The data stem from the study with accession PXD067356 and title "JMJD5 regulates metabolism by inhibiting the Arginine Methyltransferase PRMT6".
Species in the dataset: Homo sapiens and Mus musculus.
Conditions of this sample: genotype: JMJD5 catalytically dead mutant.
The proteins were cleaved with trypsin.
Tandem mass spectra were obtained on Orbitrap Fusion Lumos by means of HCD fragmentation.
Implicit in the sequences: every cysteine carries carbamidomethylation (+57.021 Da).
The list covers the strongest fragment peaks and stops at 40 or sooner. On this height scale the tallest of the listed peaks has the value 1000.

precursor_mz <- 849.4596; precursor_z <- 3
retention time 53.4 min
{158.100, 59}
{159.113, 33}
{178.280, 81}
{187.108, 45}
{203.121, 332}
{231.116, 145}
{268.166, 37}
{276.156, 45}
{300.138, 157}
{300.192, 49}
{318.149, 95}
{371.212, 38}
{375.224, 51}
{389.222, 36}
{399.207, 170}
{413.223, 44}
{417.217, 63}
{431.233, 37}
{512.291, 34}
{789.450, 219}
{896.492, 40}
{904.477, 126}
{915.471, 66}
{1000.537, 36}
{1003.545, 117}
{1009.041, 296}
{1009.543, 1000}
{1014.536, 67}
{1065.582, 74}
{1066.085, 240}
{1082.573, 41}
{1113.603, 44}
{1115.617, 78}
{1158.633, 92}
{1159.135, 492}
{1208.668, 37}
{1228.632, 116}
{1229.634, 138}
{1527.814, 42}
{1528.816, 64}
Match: MVSVLPIFRSENAVVDGPFLVEK, 0.90
PTMs: none
Calculated mass: 2545.3614 Da
Precursor error: -1.8 ppm
Share of listed intensity explained: 45%
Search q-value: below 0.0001
Protein: NHL repeat-containing protein 2 (NHLRC2, Q8NBF2)
Residues: 565-587
Residues whose order the peaks leave open: M1-V2, P6-V14, G17-L20, E22-K23
Marked peaks: y2 at 276.16; y3 at 375.22; y7 at 789.45; y8 at 904.48; y9 at 1003.55; y18^2 at 1009.04; y19^2 at 1065.58; y21^2 at 1158.63; b2 at 231.12; b3 at 318.15; b4 at 417.22; y18-NH3^2 at 1000.54; b3-H2O at 300.14; b4-H2O at 399.21; b5-H2O at 512.29; b10-NH3 at 1113.60; a2 at 203.12; a4 at 389.22; internal VS-CO at 159.11; internal VS at 187.11; internal SVL at 300.19